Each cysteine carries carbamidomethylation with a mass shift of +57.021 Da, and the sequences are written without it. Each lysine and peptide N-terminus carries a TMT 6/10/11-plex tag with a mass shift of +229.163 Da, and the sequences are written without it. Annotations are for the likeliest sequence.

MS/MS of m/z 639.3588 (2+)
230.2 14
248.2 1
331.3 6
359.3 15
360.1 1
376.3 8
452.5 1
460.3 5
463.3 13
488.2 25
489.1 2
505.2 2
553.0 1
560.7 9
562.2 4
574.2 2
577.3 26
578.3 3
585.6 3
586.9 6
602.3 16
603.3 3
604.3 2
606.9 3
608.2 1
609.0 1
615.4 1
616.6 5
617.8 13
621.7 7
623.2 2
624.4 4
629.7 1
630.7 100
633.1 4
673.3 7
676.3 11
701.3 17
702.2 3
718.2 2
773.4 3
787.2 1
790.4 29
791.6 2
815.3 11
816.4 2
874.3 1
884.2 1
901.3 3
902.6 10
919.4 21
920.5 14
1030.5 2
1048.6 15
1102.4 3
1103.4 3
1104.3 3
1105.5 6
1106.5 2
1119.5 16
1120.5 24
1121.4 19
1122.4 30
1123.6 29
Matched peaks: a1+ = 331.3, b1+ = 359.3, b1+ iso1 = 360.1, y1+ = 376.3, y2+ = 463.3, b2+ = 488.2, b2+ iso1 = 489.1, y3+ = 577.3, y3+ iso1 = 578.3, b3+ = 602.3, b3+ iso1 = 603.3, p-H2O++ = 630.7, a4+ = 673.3, y4+ = 676.3, b4+ = 701.3, b4+ iso1 = 702.2, y5-NH3+ = 773.4, y5+ = 790.4, y5+ iso1 = 791.6, b5+ = 815.3, b5+ iso1 = 816.4, y6+ = 919.4, y6+ iso1 = 920.5
Possible sequences:
1. EENVNSK (very high, 99%)
PTMs: only the fixed ones | Molecular formula: C48[13C]8H94N12[15N]2O19 | Theoretical neutral mass: 1276.7029 Da | Error: +0.1 ppm | Explained intensity: 56% | Taxon: Mus musculus | Observed mass: 1276.703 Da

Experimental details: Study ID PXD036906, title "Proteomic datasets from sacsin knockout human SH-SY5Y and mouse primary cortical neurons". The biological material was derived from Mus musculus. Enzyme: trypsin. Ions fragmented via CID. The fragment scans are low resolution (about ±0.5 m/z).